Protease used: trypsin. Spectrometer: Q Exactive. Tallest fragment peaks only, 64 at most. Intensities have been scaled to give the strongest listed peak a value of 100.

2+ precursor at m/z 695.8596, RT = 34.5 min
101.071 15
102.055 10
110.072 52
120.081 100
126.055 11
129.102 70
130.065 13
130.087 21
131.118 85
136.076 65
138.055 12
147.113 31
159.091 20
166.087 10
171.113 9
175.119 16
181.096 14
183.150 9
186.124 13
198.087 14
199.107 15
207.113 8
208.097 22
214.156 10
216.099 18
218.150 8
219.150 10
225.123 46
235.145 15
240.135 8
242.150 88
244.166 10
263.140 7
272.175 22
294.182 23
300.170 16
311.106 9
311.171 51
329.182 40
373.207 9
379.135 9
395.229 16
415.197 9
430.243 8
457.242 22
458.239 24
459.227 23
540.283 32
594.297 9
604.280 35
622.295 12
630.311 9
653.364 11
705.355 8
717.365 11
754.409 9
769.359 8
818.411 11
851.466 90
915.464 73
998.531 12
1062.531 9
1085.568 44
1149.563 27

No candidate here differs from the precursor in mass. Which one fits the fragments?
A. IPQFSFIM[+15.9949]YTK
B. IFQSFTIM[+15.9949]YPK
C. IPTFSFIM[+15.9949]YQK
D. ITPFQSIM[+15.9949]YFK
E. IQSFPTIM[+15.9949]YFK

Choose E, IQSFPTIM[+15.9949]YFK.

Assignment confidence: high, 99%
What each peak is:
imm(Q)	101.071
imm(F)	120.081
y1-H2O	129.102
y1-NH3	130.087
imm(Y)	136.076
y1	147.113
int PT-CO	171.113
int PT-H2O	181.096
int QS-H2O	198.087
int PT	199.107
a2	214.156
int QS	216.099
b2-NH3	225.123
b2	242.150
y2	294.182
int M[+15.9949]Y	311.106
b3-H2O	311.171
b3	329.182
y3	457.242
y7^2	458.239
b4-NH3	459.227
y4-CH4SO	540.283
y4	604.280
int PTIM[+15.9949]Y	622.295
y10-H2O^2	630.311
y5-CH4SO	653.364
y5	717.365
y6-CH4SO	754.409
int PTIM[+15.9949]YF	769.359
y6	818.411
y7-CH4SO	851.466
y7	915.464
y8-CH4SO	998.531
y8	1062.531
y9-CH4SO	1085.568
y9	1149.563